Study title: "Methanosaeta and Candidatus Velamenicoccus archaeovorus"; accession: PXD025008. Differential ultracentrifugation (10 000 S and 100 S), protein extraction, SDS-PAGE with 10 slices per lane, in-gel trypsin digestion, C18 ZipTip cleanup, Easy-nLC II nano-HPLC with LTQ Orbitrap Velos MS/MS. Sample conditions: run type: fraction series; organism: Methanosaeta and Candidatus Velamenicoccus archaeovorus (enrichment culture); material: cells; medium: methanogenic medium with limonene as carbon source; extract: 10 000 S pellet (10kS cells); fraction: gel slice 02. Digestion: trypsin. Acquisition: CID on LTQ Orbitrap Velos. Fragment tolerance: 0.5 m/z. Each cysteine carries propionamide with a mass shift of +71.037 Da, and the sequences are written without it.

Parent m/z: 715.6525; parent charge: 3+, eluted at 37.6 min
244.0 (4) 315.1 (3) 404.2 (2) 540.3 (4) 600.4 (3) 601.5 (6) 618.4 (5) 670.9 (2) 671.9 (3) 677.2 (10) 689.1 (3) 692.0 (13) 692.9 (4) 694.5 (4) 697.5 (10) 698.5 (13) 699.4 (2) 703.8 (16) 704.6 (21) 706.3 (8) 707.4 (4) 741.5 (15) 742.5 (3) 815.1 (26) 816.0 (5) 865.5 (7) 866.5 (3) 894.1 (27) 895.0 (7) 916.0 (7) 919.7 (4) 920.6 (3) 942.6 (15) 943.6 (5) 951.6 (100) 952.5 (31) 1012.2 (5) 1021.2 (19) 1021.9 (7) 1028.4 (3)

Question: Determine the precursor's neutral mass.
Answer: That works out to 2143.936 Da: (m/z − 1.00728) × 3.

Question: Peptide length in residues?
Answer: The peptide has 19 residues.

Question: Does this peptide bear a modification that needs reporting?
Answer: Yes, the peptide bears oxidation on M8.

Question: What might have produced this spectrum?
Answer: NEDGTFVM[Oxidation]GVNEDKYDPAK
ID confidence: 99%

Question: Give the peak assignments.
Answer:
ion	m/z
b2	244.0
y3	315.1
y9++	540.3
y11++	618.4
y12++	692.0
b13-H2O++	703.8
y13++	741.5
y14++	815.1
y15++	865.5
y16++	894.1
b16++	916.0
y17-H2O++	942.6
y17++	951.6

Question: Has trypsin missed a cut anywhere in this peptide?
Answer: Missed cleavage count: 1; located after K14.

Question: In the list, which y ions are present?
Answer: y3, y9, y11, y12, y13, y14, y15, y16 and y17.

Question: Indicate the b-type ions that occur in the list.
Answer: b2 and b16.